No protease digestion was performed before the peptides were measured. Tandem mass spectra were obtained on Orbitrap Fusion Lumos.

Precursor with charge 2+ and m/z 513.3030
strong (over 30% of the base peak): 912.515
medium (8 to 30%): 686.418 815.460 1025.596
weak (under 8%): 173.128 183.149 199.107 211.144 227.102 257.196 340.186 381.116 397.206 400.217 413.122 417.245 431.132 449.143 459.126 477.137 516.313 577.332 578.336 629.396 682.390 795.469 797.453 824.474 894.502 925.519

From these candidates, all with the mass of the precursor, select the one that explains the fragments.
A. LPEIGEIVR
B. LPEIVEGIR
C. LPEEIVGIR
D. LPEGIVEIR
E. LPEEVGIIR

Which one? D, LPEGIVEIR. Matched b and y ions per candidate: 6 for A, 5 for B, 5 for C, 9 for D and 5 for E.

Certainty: 99%
Annotation: 417.245 y3; 516.313 y4; 629.396 y5; 686.418 y6; 815.460 y7; 912.515 y8; 211.144 b2; 340.186 b3; 397.206 b4; 400.217 y3-NH3; 797.453 y7-H2O; 894.502 y8-H2O; 183.149 a2; 1025.596 parent; 199.107 int PE-CO; 227.102 int PE